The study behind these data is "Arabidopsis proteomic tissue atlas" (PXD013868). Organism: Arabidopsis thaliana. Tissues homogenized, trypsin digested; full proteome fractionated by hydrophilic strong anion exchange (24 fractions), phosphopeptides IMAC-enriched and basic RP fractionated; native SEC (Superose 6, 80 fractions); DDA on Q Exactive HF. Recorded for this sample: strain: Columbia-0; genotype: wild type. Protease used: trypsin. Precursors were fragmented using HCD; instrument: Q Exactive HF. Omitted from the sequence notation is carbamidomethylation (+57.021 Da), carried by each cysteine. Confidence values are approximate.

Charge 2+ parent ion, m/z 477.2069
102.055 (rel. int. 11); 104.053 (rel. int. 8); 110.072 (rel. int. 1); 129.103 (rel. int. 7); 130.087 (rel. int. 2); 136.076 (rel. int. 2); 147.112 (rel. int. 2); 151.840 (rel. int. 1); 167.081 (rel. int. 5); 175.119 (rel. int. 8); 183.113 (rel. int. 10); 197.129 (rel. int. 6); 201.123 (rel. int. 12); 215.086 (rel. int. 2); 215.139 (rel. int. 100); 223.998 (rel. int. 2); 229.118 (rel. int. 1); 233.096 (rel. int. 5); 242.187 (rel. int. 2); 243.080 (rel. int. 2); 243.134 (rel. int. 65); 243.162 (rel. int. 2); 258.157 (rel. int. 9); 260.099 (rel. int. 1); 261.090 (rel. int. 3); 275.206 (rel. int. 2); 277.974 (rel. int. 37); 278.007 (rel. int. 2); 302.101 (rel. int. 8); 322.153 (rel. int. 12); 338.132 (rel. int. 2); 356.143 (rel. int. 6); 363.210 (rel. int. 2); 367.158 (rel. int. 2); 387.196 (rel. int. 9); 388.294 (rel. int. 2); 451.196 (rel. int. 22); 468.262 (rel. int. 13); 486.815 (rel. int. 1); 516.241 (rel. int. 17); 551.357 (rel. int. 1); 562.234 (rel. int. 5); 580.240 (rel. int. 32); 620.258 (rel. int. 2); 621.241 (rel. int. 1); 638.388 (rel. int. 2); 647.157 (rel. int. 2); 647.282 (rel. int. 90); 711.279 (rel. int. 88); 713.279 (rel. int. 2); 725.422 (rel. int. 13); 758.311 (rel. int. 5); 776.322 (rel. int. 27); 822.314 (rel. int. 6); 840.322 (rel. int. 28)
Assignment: LEMEEM(+15.99)R [firm, 99%]
Modified residues: oxidation on M6 | Calculated mass: 952.3994 Da | Matched intensity: 78% | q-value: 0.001
Labelled peaks: a(2) 215.139, y(5)-CH4SO 647.282, y(5) 711.279, b(2) 243.134, y(4) 580.240, y(6) 840.322, y(6)-CH4SO 776.322, y(3) 451.196, y(4)-CH4SO 516.241, y(2) 322.153, imm(E) 102.055, y(2)-CH4SO 258.157, y(3)-CH4SO 387.196, y(1) 175.119, imm(M) 104.053, y(6)-H2O 822.314, y(5)++ 356.143, internal EM-CO 233.096, y(4)-H2O 562.234, internal EM 261.090, internal EM-H2O 243.080